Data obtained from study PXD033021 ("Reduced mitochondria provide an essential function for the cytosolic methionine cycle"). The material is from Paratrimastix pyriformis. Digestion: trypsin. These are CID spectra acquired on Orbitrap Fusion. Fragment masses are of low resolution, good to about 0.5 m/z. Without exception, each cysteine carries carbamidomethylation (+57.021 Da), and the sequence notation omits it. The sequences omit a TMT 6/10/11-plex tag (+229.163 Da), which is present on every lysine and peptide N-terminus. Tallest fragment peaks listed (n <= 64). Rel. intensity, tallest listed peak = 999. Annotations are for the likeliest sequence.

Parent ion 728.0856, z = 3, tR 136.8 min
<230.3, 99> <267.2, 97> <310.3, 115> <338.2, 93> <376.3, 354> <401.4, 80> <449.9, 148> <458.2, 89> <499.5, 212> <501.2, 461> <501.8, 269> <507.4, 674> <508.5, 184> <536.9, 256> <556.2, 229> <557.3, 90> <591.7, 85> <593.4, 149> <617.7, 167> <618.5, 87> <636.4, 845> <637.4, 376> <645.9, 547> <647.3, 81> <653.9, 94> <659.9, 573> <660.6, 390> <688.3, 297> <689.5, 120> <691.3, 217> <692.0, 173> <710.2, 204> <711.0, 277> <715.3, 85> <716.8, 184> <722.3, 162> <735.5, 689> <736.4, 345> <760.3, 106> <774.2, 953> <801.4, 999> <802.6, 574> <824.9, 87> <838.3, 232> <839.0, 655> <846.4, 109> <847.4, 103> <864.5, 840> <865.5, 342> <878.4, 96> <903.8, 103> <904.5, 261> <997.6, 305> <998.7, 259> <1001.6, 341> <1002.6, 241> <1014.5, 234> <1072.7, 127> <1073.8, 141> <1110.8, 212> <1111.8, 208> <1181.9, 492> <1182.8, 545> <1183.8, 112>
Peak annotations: 376.3: y1, 401.4: b5++, 458.2: b2, 499.5: b7++, 507.4: y2, 508.5: y2 13C, 536.9: y7++, 556.2: b8++, 591.7: b9++, 593.4: y8++, 636.4: y3, 637.4: y3 13C, 659.9: b10++, 688.3: b4, 691.3: y10++, 722.3: p-H2O+++, 735.5: y4, 736.4: y4 13C, 774.2: b12++, 801.4: b5, 802.6: b5 13C, 864.5: y5, 865.5: y5 13C, 997.6: b7, 1001.6: y6, 1002.6: y6 13C, 1072.7: y7, 1110.8: b8, 1181.9: b9
Top hit: VEVMIPVLAHEVEMK
Match confidence: confident, 99%
Modified residues: only the fixed ones; Elemental formula: C93[13C]8H170N20[15N]2O26S2; Calculated mass: 2181.2307 Da; Mass error: +1.9 ppm; Share of listed intensity explained: 62%; Cleavages seen: 11 of 14; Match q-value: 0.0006; Organism: Paratrimastix pyriformis; Cleavage: one end was not made by the enzyme